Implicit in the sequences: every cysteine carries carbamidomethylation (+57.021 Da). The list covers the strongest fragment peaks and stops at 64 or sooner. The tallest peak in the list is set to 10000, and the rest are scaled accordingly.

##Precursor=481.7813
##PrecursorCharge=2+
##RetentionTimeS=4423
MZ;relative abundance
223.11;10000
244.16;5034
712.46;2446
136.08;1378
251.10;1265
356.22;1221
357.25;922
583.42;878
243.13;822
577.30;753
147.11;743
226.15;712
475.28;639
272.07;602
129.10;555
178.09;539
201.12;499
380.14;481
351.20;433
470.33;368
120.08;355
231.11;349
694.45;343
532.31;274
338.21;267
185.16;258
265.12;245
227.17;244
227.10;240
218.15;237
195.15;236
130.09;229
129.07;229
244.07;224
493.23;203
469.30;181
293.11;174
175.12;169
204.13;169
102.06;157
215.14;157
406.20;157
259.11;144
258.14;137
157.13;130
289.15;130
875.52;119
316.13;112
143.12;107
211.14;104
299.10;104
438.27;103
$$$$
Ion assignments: 147.11 [y1], 244.16 [y2], 357.25 [y3], 470.33 [y4], 583.42 [y5], 712.46 [y6], 875.52 [y7], 438.27 [y7^2], 251.10 [b2], 380.14 [b3], 493.23 [b4], 129.10 [y1-H2O], 130.09 [y1-NH3], 226.15 [y2-H2O], 694.45 [y6-H2O], 223.11 [a2], 211.14 [int(LP)], 215.14 [int(EL-CO)], 227.17 [int(LL)], 243.13 [int(EL)], 265.12 [int(YE-CO)], 293.11 [int(YE)], 338.21 [int(ELL-H2O)], 356.22 [int(ELL)], 406.20 [int(YEL)], 469.30 [int(ELLL)], 102.06 [imm E], 136.08 [imm Y]
Best hit: SYELLLPK
ID confidence: near certain
Competing matches: none
Mods: none | Calculated mass: 961.5484 Da | Neutral mass: 961.548 Da | Order not fixed by the main ion series: none

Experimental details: Sample: Marchantia polymorpha. Recorded for this sample: run type: fraction series; material: thallus with rhizoids; pooled conditions: Tak-1, Tak-2, Mpfer-1, Mpmri-1; extract: strong cation exchange fractionation; fraction: SCX fraction 5. The digestion used trypsin. Fragment spectra were generated by HCD and measured on Q Exactive Plus.